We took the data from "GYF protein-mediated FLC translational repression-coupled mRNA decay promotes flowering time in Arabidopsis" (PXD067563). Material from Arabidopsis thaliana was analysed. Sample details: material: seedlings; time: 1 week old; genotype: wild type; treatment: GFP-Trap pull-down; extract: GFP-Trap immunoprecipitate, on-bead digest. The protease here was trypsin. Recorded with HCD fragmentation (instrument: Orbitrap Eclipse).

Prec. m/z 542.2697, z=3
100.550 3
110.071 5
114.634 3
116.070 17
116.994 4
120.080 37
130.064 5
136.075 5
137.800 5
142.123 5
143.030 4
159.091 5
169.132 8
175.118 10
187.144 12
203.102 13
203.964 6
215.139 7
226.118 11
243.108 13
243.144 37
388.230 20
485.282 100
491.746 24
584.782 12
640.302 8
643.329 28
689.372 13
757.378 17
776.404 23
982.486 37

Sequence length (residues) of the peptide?
A total of 13 residues.

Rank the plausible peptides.
LTNQWPQNPSHFR
Match confidence: secure

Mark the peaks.
110.071 is imm. H, 120.080 is imm. F, 159.091 is imm. W, 175.118 is y1, 187.144 is a2, 215.139 is b2, 226.118 is internal PQ, 243.108 is internal NQ, 491.746 is y8^2, 584.782 is y9^2, 640.302 is y10-17^2, 643.329 is b5, 757.378 is y6, 982.486 is b8

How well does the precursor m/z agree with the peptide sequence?
The error is -2.1 ppm relative to the theoretical m/z of 542.2708.

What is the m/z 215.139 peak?
The peak at m/z 215.139 comes from b2, that is, the first 2 residues (LT), charge 1+.

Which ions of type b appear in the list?
b2, b5 and b8.